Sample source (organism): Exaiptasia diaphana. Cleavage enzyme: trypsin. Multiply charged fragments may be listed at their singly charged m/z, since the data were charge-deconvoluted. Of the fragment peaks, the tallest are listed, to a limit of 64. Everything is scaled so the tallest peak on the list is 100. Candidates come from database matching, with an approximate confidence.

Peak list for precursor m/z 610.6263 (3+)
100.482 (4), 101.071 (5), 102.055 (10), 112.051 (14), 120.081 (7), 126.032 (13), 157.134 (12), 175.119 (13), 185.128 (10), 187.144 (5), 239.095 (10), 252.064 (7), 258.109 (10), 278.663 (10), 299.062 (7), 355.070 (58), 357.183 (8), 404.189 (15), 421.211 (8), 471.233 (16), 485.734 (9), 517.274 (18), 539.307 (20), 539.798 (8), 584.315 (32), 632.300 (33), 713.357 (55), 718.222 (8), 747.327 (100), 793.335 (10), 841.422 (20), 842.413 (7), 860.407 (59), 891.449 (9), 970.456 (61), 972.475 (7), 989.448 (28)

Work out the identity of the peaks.
y1 175.119
y3 404.189
y4 517.274
y5 632.300
y6 747.327
y7 860.407
y8 989.448
b4 471.233
b5 584.315
b6 713.357
b6^2 357.183
b7 841.422
b7^2 421.211
b8 970.456
b8^2 485.734
y7-H2O 842.413
int EQ 258.109
Imm-Q 101.071
Imm-E 102.055

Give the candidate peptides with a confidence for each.
ARNELEQELDDLNDR (99%)

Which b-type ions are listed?
b4, b5, b6, b7 and b8.